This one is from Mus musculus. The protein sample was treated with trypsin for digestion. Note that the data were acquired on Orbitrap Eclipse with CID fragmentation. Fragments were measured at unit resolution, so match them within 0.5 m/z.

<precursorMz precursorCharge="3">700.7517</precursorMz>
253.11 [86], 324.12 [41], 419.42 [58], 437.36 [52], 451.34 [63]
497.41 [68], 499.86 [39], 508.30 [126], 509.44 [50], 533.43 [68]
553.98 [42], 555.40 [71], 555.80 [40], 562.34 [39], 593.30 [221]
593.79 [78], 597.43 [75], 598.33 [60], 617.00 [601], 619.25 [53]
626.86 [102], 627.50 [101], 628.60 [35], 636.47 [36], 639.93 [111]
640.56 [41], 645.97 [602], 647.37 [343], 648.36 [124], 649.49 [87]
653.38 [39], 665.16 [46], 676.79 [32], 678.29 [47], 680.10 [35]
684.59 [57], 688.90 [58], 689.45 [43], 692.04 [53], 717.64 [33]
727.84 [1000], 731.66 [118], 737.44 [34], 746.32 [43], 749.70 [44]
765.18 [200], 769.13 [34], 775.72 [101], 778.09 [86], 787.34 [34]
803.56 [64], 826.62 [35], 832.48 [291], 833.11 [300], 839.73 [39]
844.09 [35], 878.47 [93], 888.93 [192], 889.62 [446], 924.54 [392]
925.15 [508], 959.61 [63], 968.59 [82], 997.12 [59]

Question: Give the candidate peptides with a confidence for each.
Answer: [TMTpro]-IDLRPVLGEGVPILASF - 99%

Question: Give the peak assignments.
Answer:
727.84	y14++ or b11++
924.54	b15++
647.37	y6
832.48	b13++
888.93	b14++
648.36	y6 isotope
775.72	y15-H2O++ or b12++
253.11	y2
533.43	b2
803.56	y8
437.36	y4
746.32	y7
324.12	y3

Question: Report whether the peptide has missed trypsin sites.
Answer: Missed cleavages: none.

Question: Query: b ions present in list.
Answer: b2, b13, b14 and b15.

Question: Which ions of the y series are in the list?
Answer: y2, y3, y4, y6, y7 and y8.

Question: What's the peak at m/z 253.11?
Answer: m/z 253.11: y2, the last 2 residues (SF), charge 1+.